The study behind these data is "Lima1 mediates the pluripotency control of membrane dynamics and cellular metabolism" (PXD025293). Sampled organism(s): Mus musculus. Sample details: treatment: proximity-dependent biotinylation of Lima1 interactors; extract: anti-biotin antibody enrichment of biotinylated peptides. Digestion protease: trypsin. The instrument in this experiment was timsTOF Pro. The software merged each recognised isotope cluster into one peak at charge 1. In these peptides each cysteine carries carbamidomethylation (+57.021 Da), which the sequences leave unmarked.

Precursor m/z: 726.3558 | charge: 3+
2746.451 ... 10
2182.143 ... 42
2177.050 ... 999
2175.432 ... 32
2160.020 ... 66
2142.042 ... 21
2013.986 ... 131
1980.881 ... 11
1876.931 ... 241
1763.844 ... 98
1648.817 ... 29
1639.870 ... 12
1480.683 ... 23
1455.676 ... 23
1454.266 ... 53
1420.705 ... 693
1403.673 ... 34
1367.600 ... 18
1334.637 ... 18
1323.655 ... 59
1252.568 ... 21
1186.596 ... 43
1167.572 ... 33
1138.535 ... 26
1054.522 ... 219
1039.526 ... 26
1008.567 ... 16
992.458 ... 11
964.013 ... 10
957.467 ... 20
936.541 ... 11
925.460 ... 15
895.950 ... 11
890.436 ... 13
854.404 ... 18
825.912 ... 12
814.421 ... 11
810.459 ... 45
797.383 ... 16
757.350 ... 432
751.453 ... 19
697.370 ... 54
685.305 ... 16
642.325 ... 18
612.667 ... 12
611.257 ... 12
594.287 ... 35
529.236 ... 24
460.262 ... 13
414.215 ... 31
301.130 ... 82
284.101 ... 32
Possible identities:
1) YHIDLDPHFNDILGQHSR (99%)
Elemental formula: C97H141N29O29
Calculated monoisotopic mass: 2176.0450 Da
Error: +0.3 ppm
Precursor neutral mass: 2176.046 Da
Order not shown by the fragments: G14-R18
Interpreted peaks: 697.370 y6 | 810.459 y7 | 1039.526 y9 | 1186.596 y10 | 1323.655 y11 | 1420.705 y12 | 1648.817 y14 | 1763.844 y15 | 1876.931 y16 | 2013.986 y17 | 301.130 b2 | 414.215 b3 | 529.236 b4 | 642.325 b5 | 757.350 b6 | 854.404 b7 | 1138.535 b9 | 1252.568 b10 | 1367.600 b11 | 1480.683 b12 | 797.383 b13 2+ | 1403.673 y12-NH3 | 2177.050 prec | 611.257 PHFND internal